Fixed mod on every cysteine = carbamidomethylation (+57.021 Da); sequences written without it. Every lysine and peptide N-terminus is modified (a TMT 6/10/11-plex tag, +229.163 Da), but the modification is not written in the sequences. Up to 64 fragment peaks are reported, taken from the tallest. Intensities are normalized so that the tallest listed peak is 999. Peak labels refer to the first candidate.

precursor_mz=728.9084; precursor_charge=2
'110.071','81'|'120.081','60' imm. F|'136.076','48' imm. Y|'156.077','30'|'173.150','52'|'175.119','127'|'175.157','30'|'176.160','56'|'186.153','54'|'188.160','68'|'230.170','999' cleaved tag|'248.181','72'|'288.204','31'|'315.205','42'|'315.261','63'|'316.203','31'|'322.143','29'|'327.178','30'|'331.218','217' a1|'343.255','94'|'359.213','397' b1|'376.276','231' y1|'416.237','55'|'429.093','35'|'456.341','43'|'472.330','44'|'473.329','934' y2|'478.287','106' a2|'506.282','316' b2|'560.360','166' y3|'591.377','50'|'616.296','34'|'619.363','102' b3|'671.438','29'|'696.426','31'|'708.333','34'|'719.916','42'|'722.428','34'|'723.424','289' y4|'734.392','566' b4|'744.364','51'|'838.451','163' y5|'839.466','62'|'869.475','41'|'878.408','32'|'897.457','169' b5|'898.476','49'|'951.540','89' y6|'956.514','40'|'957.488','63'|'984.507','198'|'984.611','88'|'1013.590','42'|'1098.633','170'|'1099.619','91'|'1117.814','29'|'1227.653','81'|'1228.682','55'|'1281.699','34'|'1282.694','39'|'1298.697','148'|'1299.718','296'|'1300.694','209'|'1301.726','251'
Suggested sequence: EFIDYSPK (0.99)
Formula: C63[13C]8H107N11[15N]2O19; Calculated monoisotopic mass: 1455.8015 Da; Precursor mass error: +0.5 ppm; Intensity explained: 59%; Cleavages seen: 7 of 7; Neutral mass: 1455.802 Da

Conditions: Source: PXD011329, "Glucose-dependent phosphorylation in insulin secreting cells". Source species: Rattus norvegicus. Sample details: strain: INS-1E; material: cell lysate; medium: Krebs-Ringer bicarbonate HEPES buffer; multiplexed conditions: high glucose 16.7 mM and low glucose 2.5 mM at 5, 30 and 60 min. The protease used was trypsin. Instrument = LTQ Orbitrap Elite.